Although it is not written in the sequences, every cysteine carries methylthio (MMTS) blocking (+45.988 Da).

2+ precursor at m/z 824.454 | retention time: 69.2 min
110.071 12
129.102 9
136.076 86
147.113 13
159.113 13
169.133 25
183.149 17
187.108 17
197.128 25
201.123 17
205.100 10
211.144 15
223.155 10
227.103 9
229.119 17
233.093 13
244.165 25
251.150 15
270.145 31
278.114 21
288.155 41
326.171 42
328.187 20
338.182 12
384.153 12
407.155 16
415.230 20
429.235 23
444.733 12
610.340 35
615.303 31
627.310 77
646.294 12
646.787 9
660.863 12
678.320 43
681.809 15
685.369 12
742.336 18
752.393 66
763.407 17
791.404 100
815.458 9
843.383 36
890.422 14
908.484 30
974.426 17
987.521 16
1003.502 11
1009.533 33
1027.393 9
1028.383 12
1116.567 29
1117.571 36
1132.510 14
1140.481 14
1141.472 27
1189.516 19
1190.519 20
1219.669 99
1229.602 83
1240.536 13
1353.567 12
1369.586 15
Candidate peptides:
  LDVTPLTGVPEEHIK (0.99)
PTMs: none
Chemical formula: C74H122N18O24
Theoretical neutral mass: 1646.8879 Da
Matched intensity: 26%
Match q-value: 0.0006
From protein: NADH dehydrogenase [ubiquinone] iron-sulfur protein 4, mitochondrial (Ndufs4, Q5XIF3)
Residues whose order the peaks leave open: L1-D2, P5-L6, G8-V9, P10-I14
What each peak is:
110.071 12 imm. H
129.102 9 y1-H2O
136.076 86 n/a
147.113 13 y1
159.113 13 n/a
169.133 25 n/a
183.149 17 n/a
187.108 17 n/a
197.128 25 n/a
201.123 17 a2
205.100 10 n/a
211.144 15 n/a
223.155 10 n/a
227.103 9 n/a
229.119 17 b2
233.093 13 n/a
244.165 25 n/a
251.150 15 n/a
270.145 31 n/a
278.114 21 n/a
288.155 41 n/a
326.171 42 int. VPE
328.187 20 b3
338.182 12 n/a
384.153 12 n/a
407.155 16 n/a
415.230 20 n/a
429.235 23 b4
444.733 12 n/a
610.340 35 y11²⁺
615.303 31 n/a
627.310 77 n/a
646.294 12 n/a
646.787 9 n/a
660.863 12 y12²⁺
678.320 43 n/a
681.809 15 n/a
685.369 12 n/a
742.336 18 n/a
752.393 66 y6
763.407 17 n/a
791.404 100 n/a
815.458 9 n/a
843.383 36 n/a
890.422 14 n/a
908.484 30 y8
974.426 17 n/a
987.521 16 n/a
1003.502 11 n/a
1009.533 33 y9
1027.393 9 n/a
1028.383 12 n/a
1116.567 29 n/a
1117.571 36 n/a
1132.510 14 n/a
1140.481 14 n/a
1141.472 27 n/a
1189.516 19 n/a
1190.519 20 n/a
1219.669 99 y11
1229.602 83 n/a
1240.536 13 n/a
1353.567 12 n/a
1369.586 15 n/a

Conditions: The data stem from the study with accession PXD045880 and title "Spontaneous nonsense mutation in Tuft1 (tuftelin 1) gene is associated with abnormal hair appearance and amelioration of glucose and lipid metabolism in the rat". Taxonomy: Rattus norvegicus. Liver powder solubilised in 1% SDS, reduced with TCEP, alkylated with MMTS, SP4 cleanup, Lys-C/trypsin digestion, C18 desalting; 50 cm C18 nanoLC, 120 min gradient, Orbitrap Exploris 480 DDA with FAIMS (-40/-60 V). The digest was prepared with trypsin. Spectra were recorded on Orbitrap Exploris 480 using HCD fragmentation.